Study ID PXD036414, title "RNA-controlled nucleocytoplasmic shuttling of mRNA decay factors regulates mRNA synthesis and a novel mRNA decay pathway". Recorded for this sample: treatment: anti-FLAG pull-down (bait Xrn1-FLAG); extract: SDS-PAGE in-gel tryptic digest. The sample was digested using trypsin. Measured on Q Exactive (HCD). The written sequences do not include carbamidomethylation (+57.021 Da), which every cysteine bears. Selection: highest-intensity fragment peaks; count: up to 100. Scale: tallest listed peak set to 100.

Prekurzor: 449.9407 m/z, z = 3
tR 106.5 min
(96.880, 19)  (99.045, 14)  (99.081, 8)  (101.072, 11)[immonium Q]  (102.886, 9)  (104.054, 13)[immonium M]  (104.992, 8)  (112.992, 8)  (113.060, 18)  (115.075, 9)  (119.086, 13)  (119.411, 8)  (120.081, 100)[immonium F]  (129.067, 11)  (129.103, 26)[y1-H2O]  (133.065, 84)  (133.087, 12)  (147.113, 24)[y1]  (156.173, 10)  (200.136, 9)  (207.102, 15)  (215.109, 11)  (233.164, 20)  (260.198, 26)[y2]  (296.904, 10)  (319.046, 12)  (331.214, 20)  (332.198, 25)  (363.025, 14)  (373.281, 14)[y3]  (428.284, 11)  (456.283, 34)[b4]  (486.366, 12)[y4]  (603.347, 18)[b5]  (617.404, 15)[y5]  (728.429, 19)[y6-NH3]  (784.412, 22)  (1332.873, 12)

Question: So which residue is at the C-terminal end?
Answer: That is lysine (K).

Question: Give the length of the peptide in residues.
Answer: 11 amino acid residues.

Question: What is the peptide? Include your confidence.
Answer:
1. KVDLFQMIILK	near certain

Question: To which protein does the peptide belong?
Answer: Deadenylation-dependent mRNA-decapping factor PAT1 (PAT1, P25644), residues 583 to 593.

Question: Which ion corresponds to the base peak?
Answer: Peak at m/z 120.081, assigned immonium F: the immonium ion of phenylalanine.

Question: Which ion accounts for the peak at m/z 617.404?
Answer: The annotation at m/z 617.404 is y5, which stands for the last 5 residues (MIILK), charge 1+.

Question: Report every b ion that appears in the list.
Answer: b4 and b5.